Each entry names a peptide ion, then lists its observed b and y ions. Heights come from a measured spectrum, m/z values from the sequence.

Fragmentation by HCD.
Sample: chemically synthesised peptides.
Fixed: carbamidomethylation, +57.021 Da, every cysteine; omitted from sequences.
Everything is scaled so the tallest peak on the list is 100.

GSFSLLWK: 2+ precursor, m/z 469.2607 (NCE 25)
	m/z=145.061, relInt=23, annotation=b2
	m/z=147.113, relInt=15, annotation=y1
	m/z=292.129, relInt=2, annotation=b3
	m/z=333.192, relInt=28, annotation=y2
	m/z=379.161, relInt=4, annotation=b4
	m/z=397.234, relInt=48, annotation=y6(2+)
	m/z=440.750, relInt=5, annotation=y7(2+)
	m/z=446.276, relInt=23, annotation=y3
	m/z=492.245, relInt=2, annotation=b5
	m/z=559.360, relInt=32, annotation=y4
	m/z=605.329, relInt=2, annotation=b6
	m/z=646.392, relInt=100, annotation=y5
	m/z=791.409, relInt=2, annotation=b7
	m/z=793.461, relInt=72, annotation=y6

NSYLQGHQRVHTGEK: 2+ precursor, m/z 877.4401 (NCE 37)
	m/z=147.113, relInt=28, annotation=y1
	m/z=202.082, relInt=56, annotation=b2
	m/z=333.177, relInt=25, annotation=y3
	m/z=365.146, relInt=100, annotation=b3
	m/z=434.225, relInt=52, annotation=y4
	m/z=542.768, relInt=14, annotation=b9(2+)
	m/z=571.283, relInt=18, annotation=y5
	m/z=574.800, relInt=6, annotation=y10(2+)
	m/z=670.352, relInt=7, annotation=y6
	m/z=695.371, relInt=5, annotation=y12(2+)
	m/z=804.387, relInt=6, annotation=b14(2+)
	m/z=826.453, relInt=17, annotation=y7
	m/z=954.512, relInt=23, annotation=y8
	m/z=1084.528, relInt=21, annotation=b9
	m/z=1091.570, relInt=16, annotation=y9
	m/z=1148.592, relInt=61, annotation=y10
	m/z=1183.597, relInt=7, annotation=b10
	m/z=1276.651, relInt=35, annotation=y11
	m/z=1320.656, relInt=8, annotation=b11
	m/z=1389.735, relInt=8, annotation=y12

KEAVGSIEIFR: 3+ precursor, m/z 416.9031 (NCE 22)
	m/z=175.119, relInt=12, annotation=y1
	m/z=218.139, relInt=4, annotation=y3(2+)
	m/z=258.145, relInt=1, annotation=b2
	m/z=282.661, relInt=3, annotation=y4(2+)
	m/z=286.656, relInt=2, annotation=b6(2+)
	m/z=322.187, relInt=24, annotation=y2
	m/z=339.203, relInt=8, annotation=y5(2+)
	m/z=343.198, relInt=1, annotation=b7(2+)
	m/z=382.719, relInt=1, annotation=y6(2+)
	m/z=407.719, relInt=2, annotation=b8(2+)
	m/z=411.229, relInt=3, annotation=y7(2+)
	m/z=428.250, relInt=5, annotation=b4
	m/z=435.271, relInt=53, annotation=y3
	m/z=485.272, relInt=8, annotation=b5
	m/z=564.314, relInt=100, annotation=y4
	m/z=572.304, relInt=69, annotation=b6
	m/z=677.398, relInt=6, annotation=y5
	m/z=685.388, relInt=23, annotation=b7
	m/z=814.430, relInt=11, annotation=b8
	m/z=821.452, relInt=1, annotation=y7

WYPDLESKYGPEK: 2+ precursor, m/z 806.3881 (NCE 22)
	m/z=147.113, relInt=1, annotation=y1
	m/z=350.150, relInt=13, annotation=b2
	m/z=373.208, relInt=1, annotation=y3
	m/z=430.230, relInt=2, annotation=y4
	m/z=525.777, relInt=1, annotation=y9(2+)
	m/z=583.290, relInt=1, annotation=y10(2+)
	m/z=593.293, relInt=1, annotation=y5
	m/z=631.817, relInt=100, annotation=y11(2+)
	m/z=675.314, relInt=1, annotation=b5
	m/z=713.348, relInt=7, annotation=y12(2+)
	m/z=721.388, relInt=1, annotation=y6
	m/z=804.356, relInt=1, annotation=b6
	m/z=808.420, relInt=3, annotation=y7
	m/z=937.463, relInt=2, annotation=y8
	m/z=1019.483, relInt=1, annotation=b8
	m/z=1050.547, relInt=2, annotation=y9
	m/z=1165.573, relInt=2, annotation=y10
	m/z=1182.547, relInt=1, annotation=b9
	m/z=1262.626, relInt=29, annotation=y11
	m/z=1465.663, relInt=1, annotation=b12

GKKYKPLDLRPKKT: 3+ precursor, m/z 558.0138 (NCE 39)
	m/z=120.066, relInt=40, annotation=y1
	m/z=186.124, relInt=64, annotation=b2
	m/z=248.160, relInt=21, annotation=y2
	m/z=314.219, relInt=20, annotation=b3
	m/z=371.750, relInt=48, annotation=y6(2+)
	m/z=376.255, relInt=2, annotation=y3
	m/z=408.261, relInt=2, annotation=b7(2+)
	m/z=473.308, relInt=11, annotation=y4
	m/z=477.282, relInt=40, annotation=b4
	m/z=534.332, relInt=35, annotation=y9(2+)
	m/z=598.380, relInt=16, annotation=y10(2+)
	m/z=600.367, relInt=2, annotation=b10(2+)
	m/z=605.377, relInt=8, annotation=b5
	m/z=629.409, relInt=9, annotation=y5
	m/z=679.911, relInt=5, annotation=y11(2+)
	m/z=712.940, relInt=4, annotation=b12(2+)
	m/z=742.493, relInt=63, annotation=y6
	m/z=743.959, relInt=8, annotation=y12(2+)
	m/z=776.988, relInt=3, annotation=b13(2+)
	m/z=857.520, relInt=33, annotation=y7
	m/z=930.541, relInt=17, annotation=b8
	m/z=970.604, relInt=17, annotation=y8
	m/z=1067.657, relInt=100, annotation=y9
	m/z=1195.752, relInt=5, annotation=y10

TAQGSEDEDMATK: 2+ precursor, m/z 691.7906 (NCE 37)
	m/z=147.113, relInt=38, annotation=y1
	m/z=173.092, relInt=69, annotation=b2
	m/z=248.160, relInt=68, annotation=y2
	m/z=301.151, relInt=11, annotation=b3
	m/z=319.198, relInt=69, annotation=y3
	m/z=358.172, relInt=6, annotation=b4
	m/z=450.238, relInt=74, annotation=y4
	m/z=565.265, relInt=44, annotation=y5
	m/z=605.748, relInt=2, annotation=y11(2+)
	m/z=694.308, relInt=47, annotation=y6
	m/z=809.335, relInt=60, annotation=y7
	m/z=938.377, relInt=25, annotation=y8
	m/z=1025.409, relInt=33, annotation=y9
	m/z=1082.431, relInt=100, annotation=y10
	m/z=1210.489, relInt=6, annotation=y11

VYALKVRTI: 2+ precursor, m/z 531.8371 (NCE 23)
	m/z=132.102, relInt=2, annotation=y1
	m/z=233.150, relInt=4, annotation=y2
	m/z=263.139, relInt=52, annotation=b2
	m/z=308.711, relInt=3, annotation=y5(2+)
	m/z=334.176, relInt=69, annotation=b3
	m/z=365.253, relInt=7, annotation=y6(2+)
	m/z=389.251, relInt=13, annotation=y3
	m/z=400.771, relInt=100, annotation=y7(2+)
	m/z=415.766, relInt=14, annotation=b7(2+)
	m/z=447.260, relInt=21, annotation=b4
	m/z=466.290, relInt=15, annotation=b8(2+)
	m/z=482.303, relInt=76, annotation=y8(2+)
	m/z=488.319, relInt=52, annotation=y4
	m/z=575.355, relInt=6, annotation=b5
	m/z=616.414, relInt=63, annotation=y5
	m/z=674.424, relInt=9, annotation=b6
	m/z=729.498, relInt=37, annotation=y6
	m/z=800.535, relInt=63, annotation=y7
	m/z=830.525, relInt=3, annotation=b7
	m/z=963.599, relInt=4, annotation=y8

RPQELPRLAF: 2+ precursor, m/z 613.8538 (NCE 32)
	m/z=166.086, relInt=46, annotation=y1
	m/z=254.161, relInt=12, annotation=b2
	m/z=312.677, relInt=3, annotation=b5(2+)
	m/z=361.203, relInt=2, annotation=b6(2+)
	m/z=382.220, relInt=5, annotation=b3
	m/z=439.254, relInt=100, annotation=b7(2+)
	m/z=487.277, relInt=31, annotation=y8(2+)
	m/z=495.796, relInt=18, annotation=b8(2+)
	m/z=506.309, relInt=3, annotation=y4
	m/z=511.262, relInt=46, annotation=b4
	m/z=531.314, relInt=70, annotation=b9(2+)
	m/z=535.803, relInt=45, annotation=y9(2+)
	m/z=603.361, relInt=29, annotation=y5
	m/z=624.346, relInt=92, annotation=b5
	m/z=716.445, relInt=44, annotation=y6
	m/z=721.399, relInt=6, annotation=b6
	m/z=845.488, relInt=16, annotation=y7
	m/z=973.547, relInt=46, annotation=y8
	m/z=1070.599, relInt=82, annotation=y9

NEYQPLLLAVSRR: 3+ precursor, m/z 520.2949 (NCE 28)
	m/z=175.119, relInt=4, annotation=y1
	m/z=244.093, relInt=18, annotation=b2
	m/z=294.682, relInt=1, annotation=y5(2+)
	m/z=351.224, relInt=1, annotation=y6(2+)
	m/z=407.156, relInt=6, annotation=b3
	m/z=407.767, relInt=1, annotation=y7(2+)
	m/z=464.309, relInt=1, annotation=y8(2+)
	m/z=512.835, relInt=65, annotation=y9(2+)
	m/z=535.215, relInt=1, annotation=b4
	m/z=576.864, relInt=36, annotation=y10(2+)
	m/z=588.358, relInt=1, annotation=y5
	m/z=658.396, relInt=100, annotation=y11(2+)
	m/z=701.442, relInt=1, annotation=y6
	m/z=722.917, relInt=10, annotation=y12(2+)
	m/z=1024.663, relInt=1, annotation=y9

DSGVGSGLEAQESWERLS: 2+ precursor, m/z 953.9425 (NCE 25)
	m/z=260.088, relInt=38, annotation=b3
	m/z=359.156, relInt=52, annotation=b4
	m/z=375.235, relInt=48, annotation=y3
	m/z=416.178, relInt=35, annotation=b5
	m/z=503.210, relInt=30, annotation=b6
	m/z=504.278, relInt=52, annotation=y4
	m/z=673.315, relInt=63, annotation=b8
	m/z=690.357, relInt=36, annotation=y5
	m/z=774.868, relInt=60, annotation=y14(2+)
	m/z=777.389, relInt=95, annotation=y6
	m/z=802.358, relInt=42, annotation=b9
	m/z=824.402, relInt=23, annotation=y15(2+)
	m/z=844.879, relInt=49, annotation=b16(2+)
	m/z=852.913, relInt=35, annotation=y16(2+)
	m/z=873.395, relInt=27, annotation=b10
	m/z=906.432, relInt=71, annotation=y7
	m/z=1034.490, relInt=93, annotation=y8
	m/z=1105.527, relInt=100, annotation=y9
	m/z=1234.570, relInt=97, annotation=y10

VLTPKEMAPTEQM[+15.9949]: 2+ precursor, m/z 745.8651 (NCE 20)
	m/z=166.053, relInt=24, annotation=y1
	m/z=213.160, relInt=53, annotation=b2
	m/z=294.112, relInt=32, annotation=y2
	m/z=314.207, relInt=61, annotation=b3
	m/z=423.154, relInt=6, annotation=y3
	m/z=524.202, relInt=3, annotation=y4
	m/z=589.265, relInt=85, annotation=y10(2+)
	m/z=599.313, relInt=6, annotation=b11(2+)
	m/z=621.255, relInt=73, annotation=y5
	m/z=639.789, relInt=100, annotation=y11(2+)
	m/z=663.342, relInt=13, annotation=b12(2+)
	m/z=668.398, relInt=7, annotation=b6
	m/z=692.292, relInt=20, annotation=y6
	m/z=696.331, relInt=9, annotation=y12(2+)
	m/z=799.438, relInt=14, annotation=b7
	m/z=823.332, relInt=4, annotation=y7
	m/z=870.475, relInt=66, annotation=b8
	m/z=952.375, relInt=4, annotation=y8
	m/z=967.528, relInt=2, annotation=b9
	m/z=1068.576, relInt=12, annotation=b10
	m/z=1080.470, relInt=2, annotation=y9
	m/z=1177.523, relInt=68, annotation=y10
	m/z=1197.618, relInt=32, annotation=b11
	m/z=1278.570, relInt=29, annotation=y11
	m/z=1325.677, relInt=16, annotation=b12

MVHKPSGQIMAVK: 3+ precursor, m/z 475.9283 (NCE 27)
	m/z=147.113, relInt=29, annotation=y1
	m/z=231.116, relInt=22, annotation=b2
	m/z=246.181, relInt=9, annotation=y2
	m/z=317.218, relInt=8, annotation=y3
	m/z=368.175, relInt=16, annotation=b3
	m/z=433.221, relInt=7, annotation=b8(2+)
	m/z=448.259, relInt=21, annotation=y4
	m/z=489.763, relInt=8, annotation=b9(2+)
	m/z=529.805, relInt=35, annotation=y10(2+)
	m/z=555.283, relInt=11, annotation=b10(2+)
	m/z=561.343, relInt=14, annotation=y5
	m/z=590.802, relInt=19, annotation=b11(2+)
	m/z=598.334, relInt=100, annotation=y11(2+)
	m/z=647.869, relInt=25, annotation=y12(2+)
	m/z=865.435, relInt=7, annotation=b8
	m/z=930.508, relInt=92, annotation=y9
	m/z=1058.603, relInt=7, annotation=y10

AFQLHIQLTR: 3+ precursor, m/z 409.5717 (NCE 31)
	m/z=175.119, relInt=39, annotation=y1
	m/z=219.113, relInt=31, annotation=b2
	m/z=276.167, relInt=10, annotation=y2
	m/z=384.230, relInt=90, annotation=y6(2+)
	m/z=389.251, relInt=23, annotation=y3
	m/z=440.772, relInt=31, annotation=y7(2+)
	m/z=504.801, relInt=13, annotation=y8(2+)
	m/z=517.309, relInt=83, annotation=y4
	m/z=578.335, relInt=22, annotation=y9(2+)
	m/z=630.393, relInt=100, annotation=y5
	m/z=767.452, relInt=79, annotation=y6
	m/z=880.536, relInt=18, annotation=y7

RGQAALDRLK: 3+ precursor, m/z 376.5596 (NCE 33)
	m/z=147.113, relInt=6, annotation=y1
	m/z=171.598, relInt=12, annotation=b3(2+)
	m/z=207.116, relInt=2, annotation=b4(2+)
	m/z=208.653, relInt=3, annotation=y3(2+)
	m/z=214.130, relInt=12, annotation=b2
	m/z=242.635, relInt=1, annotation=b5(2+)
	m/z=260.197, relInt=3, annotation=y2
	m/z=266.166, relInt=1, annotation=y4(2+)
	m/z=322.708, relInt=7, annotation=y5(2+)
	m/z=342.188, relInt=82, annotation=b3
	m/z=358.227, relInt=2, annotation=y6(2+)
	m/z=413.226, relInt=100, annotation=b4
	m/z=416.298, relInt=24, annotation=y3
	m/z=434.741, relInt=11, annotation=b8(2+)
	m/z=484.263, relInt=40, annotation=b5
	m/z=491.283, relInt=1, annotation=b9(2+)
	m/z=531.325, relInt=64, annotation=y4
	m/z=597.347, relInt=3, annotation=b6
	m/z=644.409, relInt=71, annotation=y5
	m/z=712.374, relInt=7, annotation=b7
	m/z=715.446, relInt=22, annotation=y6
	m/z=786.483, relInt=4, annotation=y7